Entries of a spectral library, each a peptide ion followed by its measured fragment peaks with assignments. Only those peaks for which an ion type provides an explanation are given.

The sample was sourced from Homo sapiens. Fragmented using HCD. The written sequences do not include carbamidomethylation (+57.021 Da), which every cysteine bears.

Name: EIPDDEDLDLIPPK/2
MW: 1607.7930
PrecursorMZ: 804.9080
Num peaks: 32
129.103 45 y1-H2O
130.087 27 y1-NH3
147.114 61 y1
185.093 39 int PD-CO
195.114 33 int PP
211.145 13 int IP
213.088 69 int PD
215.140 213 a2
225.125 17 b2-H2O
226.156 66 y2-H2O
229.120 13 int DL
243.134 22 b2
244.167 240 y2
245.078 14 int DE
323.210 61 y3-H2O
328.116 108 int PDD
341.220 999 y3
360.105 14 int DDE
454.305 26 y4
457.160 68 int PDDE
457.232 15 int DLDL
567.391 17 y5
572.187 126 int PDDED
682.418 23 y6
683.843 48 y12(2+)
685.271 46 int PDDEDL
795.506 26 y7
910.527 24 y8
1039.574 20 y9
1154.595 31 y10
1269.633 26 y11
1366.679 30 y12
Confidence: 0.99

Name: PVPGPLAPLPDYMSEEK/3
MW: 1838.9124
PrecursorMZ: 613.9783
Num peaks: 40
102.056 39 Imm-E
129.103 137 y1-H2O
130.087 71 y1-NH3
136.076 138 Imm-Y
147.113 109 y1
155.082 78 int PG
169.097 47 int AP
169.134 254 a2
183.150 388 int PL-CO
185.092 72 int PD-CO
197.129 140 b2
211.144 176 int PL
213.087 182 int PD
252.135 63 int PGP
258.145 72 y2-H2O
276.156 87 y2
282.181 79 int PLA
339.203 42 int GPLA
351.203 98 b4
365.219 289 int PGPL
376.151 166 int PDY
387.187 41 y3-H2O
436.256 686 int PGPLA
448.256 63 b5
492.231 179 y4
499.711 375 y8(2+)
507.192 51 int PDYM
533.308 123 int PGPLAP
561.341 180 b6
604.383 146 a7
623.271 123 y5
632.377 839 b7
723.267 51 int PDYMSE
786.334 261 y6
842.515 77 b9
901.362 249 y7
980.404 48 y8-H2O
998.415 999 y8
1111.500 59 y9
1208.552 161 y10
Confidence: 0.99

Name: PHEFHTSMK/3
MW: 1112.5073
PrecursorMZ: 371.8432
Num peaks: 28
110.071 939 Imm-H
120.081 238 Imm-F
129.102 999 y1-H2O
130.086 642 y1-NH3
147.113 901 y1
171.077 136 int TS-H2O
189.087 117 int TS
207.124 200 a2
235.119 782 b2
239.114 272 int HT
267.109 341 int HE
278.153 304 y2
285.135 131 int FH
324.647 138 b5(2+)
339.492 112 y8(3+)
364.162 222 b3
365.184 225 y3
366.167 157 precursor-NH3(3+)
375.173 115 b6(2+)
386.182 158 int FHT
396.166 177 int HEF-H2O
409.683 241 b7-H2O(2+)
414.178 280 int HEF
431.200 163 y7-H2O(2+)
466.232 414 y4
508.733 190 y8(2+)
750.365 110 y6
879.409 103 y7
Confidence: 0.99